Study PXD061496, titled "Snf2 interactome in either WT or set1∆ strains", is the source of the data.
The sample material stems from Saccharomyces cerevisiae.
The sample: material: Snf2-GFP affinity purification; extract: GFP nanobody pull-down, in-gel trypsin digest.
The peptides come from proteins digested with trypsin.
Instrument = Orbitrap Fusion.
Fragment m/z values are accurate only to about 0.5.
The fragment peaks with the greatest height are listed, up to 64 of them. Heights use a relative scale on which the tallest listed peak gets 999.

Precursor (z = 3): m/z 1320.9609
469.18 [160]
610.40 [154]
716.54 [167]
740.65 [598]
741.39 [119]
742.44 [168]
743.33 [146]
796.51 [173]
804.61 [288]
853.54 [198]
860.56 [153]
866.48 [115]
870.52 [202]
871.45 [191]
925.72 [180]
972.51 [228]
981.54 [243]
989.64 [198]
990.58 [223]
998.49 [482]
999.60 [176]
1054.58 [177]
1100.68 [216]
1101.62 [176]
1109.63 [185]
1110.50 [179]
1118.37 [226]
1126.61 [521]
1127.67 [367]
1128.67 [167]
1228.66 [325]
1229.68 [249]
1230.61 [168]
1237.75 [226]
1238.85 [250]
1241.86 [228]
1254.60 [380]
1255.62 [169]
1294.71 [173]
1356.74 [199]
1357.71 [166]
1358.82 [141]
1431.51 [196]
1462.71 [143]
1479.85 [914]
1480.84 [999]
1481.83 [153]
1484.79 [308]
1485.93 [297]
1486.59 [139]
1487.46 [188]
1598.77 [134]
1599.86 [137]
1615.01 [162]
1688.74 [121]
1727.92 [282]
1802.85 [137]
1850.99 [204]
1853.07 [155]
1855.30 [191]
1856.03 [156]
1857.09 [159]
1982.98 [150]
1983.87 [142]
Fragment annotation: 1480.84: y(12) 13C | 1479.85: y(12) | 740.65: y(12)(2+) | 1126.61: y(9) | 998.49: y(8) | 1254.60: y(10) | 1127.67: y(9) 13C | 1228.66: b(10) | 1484.79: b(12) | 1485.93: b(12) 13C | 804.61: y(13)(2+) | 1229.68: b(10) 13C | 981.54: y(8)-NH3 or y(16)-NH3(2+) | 972.51: b(8) | 1241.86: b(20)(2+) | 1118.37: y(18)(2+) | 1237.75: y(10)-NH3 | 1100.68: b(9) | 1850.99: y(15) | 870.52: y(7) | 1356.74: b(11) | 853.54: y(7)-NH3 | 1431.51: y(23)(2+) | 999.60: y(8) 13C | 1101.62: b(9) 13C | 1255.62: y(10) 13C | 742.44: y(6) | 716.54: b(6) | 1357.71: b(11) 13C | 1982.98: b(16) | 1462.71: y(12)-NH3 | 1983.87: b(16) 13C | 1599.86: b(13) 13C | 1598.77: b(13)
Leading candidate: FQALQQQQQQQQNQQQQN[+0.9840]QQPQQQQQQQQNPK [0.20]; alternatively FQALQQQQQQQQN[+0.9840]QQQQNQQPQQQQQQQQNPK [0.10]; alternatively FQALQQQQQQQQNQQQQNQ[+0.9840]QPQQQQQQQQNPK [0.10]; alternatively FQALQQQQQQQQNQ[+0.9840]QQQNQQPQQQQQQQQNPK [0.05]